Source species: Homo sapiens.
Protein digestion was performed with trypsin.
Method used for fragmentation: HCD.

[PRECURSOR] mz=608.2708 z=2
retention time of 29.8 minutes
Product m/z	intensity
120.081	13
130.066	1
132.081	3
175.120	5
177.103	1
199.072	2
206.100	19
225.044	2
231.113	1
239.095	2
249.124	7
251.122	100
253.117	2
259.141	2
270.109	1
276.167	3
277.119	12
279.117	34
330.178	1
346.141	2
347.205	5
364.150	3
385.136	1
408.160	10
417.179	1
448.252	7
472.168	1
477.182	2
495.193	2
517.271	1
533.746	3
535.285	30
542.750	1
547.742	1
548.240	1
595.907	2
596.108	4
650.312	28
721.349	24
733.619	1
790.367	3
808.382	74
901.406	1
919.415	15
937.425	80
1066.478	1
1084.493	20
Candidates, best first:
1. MFESADSTATR	high
Mods: none | Theoretical neutral mass: 1214.5238 Da | Error: +2.7 ppm | Share of listed intensity explained: 91% | Backbone bonds with an ion: 10 of 10 | From protein: Coiled-coil domain-containing protein 32 (CCDC32, Q9BV29) | Protein's organism: Homo sapiens
What each peak is: 251.122 is a2, 937.425 is y9, 808.382 is y8, 279.117 is b2, 535.285 is y5, 650.312 is y6, 721.349 is y7, 1084.493 is y10, 919.415 is y9-H2O, 120.081 is immonium F, 277.119 is int. FE, 408.160 is b3, 448.252 is y4, 249.124 is int. FE-CO, 347.205 is y3, 175.120 is y1, 790.367 is y8-H2O, 364.150 is int. FES, 533.746 is y10-H2O²⁺, 276.167 is y2, 346.141 is int. FES-H2O, 477.182 is b4-H2O, 259.141 is y2-NH3, 495.193 is b4, 1066.478 is y10-H2O, 330.178 is y3-NH3, 542.750 is y10²⁺, 517.271 is y5-H2O